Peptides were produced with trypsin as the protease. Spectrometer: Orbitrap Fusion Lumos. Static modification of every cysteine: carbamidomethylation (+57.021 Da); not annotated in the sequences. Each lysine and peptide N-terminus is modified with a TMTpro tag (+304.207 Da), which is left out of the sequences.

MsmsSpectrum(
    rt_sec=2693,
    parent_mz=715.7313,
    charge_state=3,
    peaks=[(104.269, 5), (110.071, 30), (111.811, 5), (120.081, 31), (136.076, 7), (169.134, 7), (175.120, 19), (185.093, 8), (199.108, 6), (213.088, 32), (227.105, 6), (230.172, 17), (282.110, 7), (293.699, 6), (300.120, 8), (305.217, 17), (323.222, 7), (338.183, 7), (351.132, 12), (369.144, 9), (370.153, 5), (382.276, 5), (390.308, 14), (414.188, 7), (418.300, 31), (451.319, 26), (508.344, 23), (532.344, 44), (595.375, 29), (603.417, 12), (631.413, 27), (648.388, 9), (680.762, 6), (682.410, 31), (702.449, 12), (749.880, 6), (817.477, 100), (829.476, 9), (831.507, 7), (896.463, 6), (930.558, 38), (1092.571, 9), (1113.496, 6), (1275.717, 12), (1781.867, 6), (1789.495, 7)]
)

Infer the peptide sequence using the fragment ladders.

The precursor appears at m/z 715.7313 with charge 3+; its neutral mass is 2144.172 Da.

With water plus a proton (19.018) as the starting point, the y ladder from the C-terminus reads:
y1 451.319: +432.301 = K(+304.21)
y2 508.344: +57.025 = G
y3 595.375: +87.031 = S
y4 682.410: +87.035 = S
y5 829.476: +147.066 = F
From the final y ion to the full peptide (MH+): 1315.70 = an unread stretch

b ladder, read from the N-terminal end, beginning with a proton (1.007):
b1 418.300: +417.293 = L/I with the terminal +304.21
b2 532.344: +114.044 = N
b3 631.413: +99.069 = V
b4 702.449: +71.036 = A
b5 817.477: +115.028 = D
b6 930.558: +113.081 = L/I

Between the cleavages of b 930.558 and y 829.476, by the precursor mass: 386.15 = an unread stretch

Result: LNVADL[386.15]FSSGK, incomplete where a mass is shown. I and L are not distinguished.

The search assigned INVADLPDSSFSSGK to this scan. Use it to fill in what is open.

The gap of 386.15 is PDSS, calculated 386.144.
Whole peptide: calculated 2144.161 Da, measured 2144.172.

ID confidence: 99%
Peak identities:
817.48  b5
532.34  b2
930.56  b6
213.09  internal-PD
418.30  b1
682.41  y4
120.08  F immonium
595.38  y3
631.41  b3
451.32  y1
508.34  y2
305.22  tag ion
390.31  a1
603.42  a3
702.45  b4
829.48  y5
300.12  internal-PDS
185.09  internal-PD-CO
282.11  internal-PDS-H2O